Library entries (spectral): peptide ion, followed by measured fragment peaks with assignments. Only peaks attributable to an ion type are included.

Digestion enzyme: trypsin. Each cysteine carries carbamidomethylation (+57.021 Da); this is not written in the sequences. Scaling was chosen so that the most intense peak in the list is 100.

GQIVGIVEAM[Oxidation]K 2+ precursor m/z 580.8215
84.045 21 imm. E-H2O
84.082 10 imm. K-NH3
86.097 62 imm. L/I
101.071 8 imm. Q
129.102 29 y1-H2O+
130.087 9 y1-NH3+
147.113 22 y1+
169.060 44 b2-NH3+
186.088 100 b2+
294.150 8 y2+
299.171 45 b3+
365.186 8 y3+
494.229 8 y4+
593.296 6 y5+
699.402 19 y7-CH4SO+
763.399 30 y7+
798.470 10 y8-CH4SO+
862.461 9 y8+
Est. probability: 99%

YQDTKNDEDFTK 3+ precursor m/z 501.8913
120.081 9 imm. F
129.102 35 y1-H2O+
130.086 9 y1-NH3+
136.076 100 imm. Y
147.113 15 y1+
230.149 6 y2-H2O+
244.093 6 internal QD
248.160 8 y2+
275.102 5 b2-NH3+
292.129 6 b2+
395.229 8 y3+
498.734 4 y8++
549.257 8 y9++
639.295 6 y5+
754.325 6 y6+
868.368 19 y7+
1212.536 13 y10+
1323.571 30 y11-NH3+
Est. probability: 99%

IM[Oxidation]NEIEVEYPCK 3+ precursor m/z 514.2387
129.102 34 y1-H2O+
130.087 13 y1-NH3+
136.076 45 imm. Y
147.113 15 y1+
261.126 19 b2+
307.145 21 y2+
404.196 100 y3+
504.211 42 b4+
567.260 43 y4+
678.289 13 y5-H2O+
696.303 17 y5+
795.363 18 y6+
Est. probability: 99%